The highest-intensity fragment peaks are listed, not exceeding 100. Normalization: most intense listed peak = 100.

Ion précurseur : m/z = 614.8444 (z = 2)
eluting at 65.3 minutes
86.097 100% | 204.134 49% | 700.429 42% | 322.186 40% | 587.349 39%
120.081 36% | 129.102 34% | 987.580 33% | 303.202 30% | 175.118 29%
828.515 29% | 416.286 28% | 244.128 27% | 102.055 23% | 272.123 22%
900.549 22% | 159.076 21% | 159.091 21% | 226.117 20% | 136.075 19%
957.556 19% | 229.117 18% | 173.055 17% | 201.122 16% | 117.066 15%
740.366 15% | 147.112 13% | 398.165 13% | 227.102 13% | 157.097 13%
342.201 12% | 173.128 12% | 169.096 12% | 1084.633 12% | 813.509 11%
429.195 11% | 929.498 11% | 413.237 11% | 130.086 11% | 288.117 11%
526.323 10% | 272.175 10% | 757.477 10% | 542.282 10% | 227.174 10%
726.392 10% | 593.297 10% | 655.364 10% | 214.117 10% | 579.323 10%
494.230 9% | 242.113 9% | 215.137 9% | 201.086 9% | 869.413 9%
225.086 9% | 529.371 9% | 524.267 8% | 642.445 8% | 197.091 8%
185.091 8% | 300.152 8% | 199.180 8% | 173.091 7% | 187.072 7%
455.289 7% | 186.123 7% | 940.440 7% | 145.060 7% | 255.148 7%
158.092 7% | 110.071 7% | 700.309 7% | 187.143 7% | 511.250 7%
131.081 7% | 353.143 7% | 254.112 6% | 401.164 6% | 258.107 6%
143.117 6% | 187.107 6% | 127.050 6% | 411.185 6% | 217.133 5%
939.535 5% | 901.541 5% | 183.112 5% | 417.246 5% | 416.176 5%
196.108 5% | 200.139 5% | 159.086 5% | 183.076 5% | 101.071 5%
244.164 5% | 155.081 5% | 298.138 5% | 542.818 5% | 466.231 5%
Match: N(deam)GVEADLILVGK [0.98]
Formula: C54H93N13O19
Mass error: +2.6 ppm
Explained intensity: 37%
Backbone bonds with an ion: 9 of 11
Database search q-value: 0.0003
From protein: ATP synthase gamma chain, chloroplastic (ATPC, Q41075)
Neutral mass: 1227.674 Da
Residues the ladder does not order: N1-G2, D6-L7
Matched peaks:
y1	147.112
y2	204.134
y3	303.202
y4	416.286
y5	529.371
y7	757.477
y8	828.515
y9	957.556
b2	173.055
b3	272.123
b4	401.164
b7	700.309
y1-H2O	129.102
y1-NH3	130.086
y2-H2O	186.123
y2-NH3	187.107
b3-H2O	254.112
a2	145.060
a3	244.128
internal VEA	300.152
internal DLI	342.201
internal ADLI	413.237
internal EADL	429.195
Imm-L/I	86.097
Imm-E	102.055

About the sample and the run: The sample was taken from Phaeodactylum tricornutum. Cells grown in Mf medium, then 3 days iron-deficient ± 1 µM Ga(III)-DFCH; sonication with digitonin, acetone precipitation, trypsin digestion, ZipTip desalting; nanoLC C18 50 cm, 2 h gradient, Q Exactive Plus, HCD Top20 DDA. Sample conditions: material: cells. The protein sample was treated with trypsin for digestion. Instrument of acquisition: Q Exactive Plus.